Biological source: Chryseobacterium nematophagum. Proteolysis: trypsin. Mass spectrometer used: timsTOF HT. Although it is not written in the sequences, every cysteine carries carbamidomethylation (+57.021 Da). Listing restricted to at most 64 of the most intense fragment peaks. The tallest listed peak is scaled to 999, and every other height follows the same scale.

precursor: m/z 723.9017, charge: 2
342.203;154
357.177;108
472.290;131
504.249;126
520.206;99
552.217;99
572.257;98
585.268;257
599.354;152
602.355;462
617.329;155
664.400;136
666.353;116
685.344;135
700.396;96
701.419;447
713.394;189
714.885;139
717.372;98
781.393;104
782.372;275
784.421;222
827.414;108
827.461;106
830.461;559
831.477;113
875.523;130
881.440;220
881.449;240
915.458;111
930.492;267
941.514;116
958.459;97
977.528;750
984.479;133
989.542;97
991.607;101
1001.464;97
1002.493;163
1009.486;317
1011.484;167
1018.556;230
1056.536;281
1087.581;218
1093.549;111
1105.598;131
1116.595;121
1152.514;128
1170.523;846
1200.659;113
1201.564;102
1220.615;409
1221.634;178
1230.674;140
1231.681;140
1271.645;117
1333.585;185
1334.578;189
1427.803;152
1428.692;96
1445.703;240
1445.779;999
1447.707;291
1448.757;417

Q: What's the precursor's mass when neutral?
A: The calculation (m/z − 1.00728) × 2 returns 1445.789 Da.

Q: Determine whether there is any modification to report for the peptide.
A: Modifications to report: none.

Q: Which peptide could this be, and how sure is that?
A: IIDQFEVSASLPK
Confidence: secure, 99%

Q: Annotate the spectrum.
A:
| m/z | ion |
|---|---|
| 342.203 | b3 |
| 357.177 | int. IDQ |
| 504.249 | int. IDQF |
| 520.206 | int. DQFE |
| 602.355 | y6 |
| 617.329 | b5 |
| 701.419 | y7 |
| 714.885 | precursor-H2O++ |
| 830.461 | y8 |
| 977.528 | y9 |
| 1087.581 | y10-H2O |
| 1105.598 | y10 |
| 1220.615 | y11 |

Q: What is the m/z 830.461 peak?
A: m/z 830.461 is due to y8, that is, the last 8 residues (EVSASLPK), charge 1+.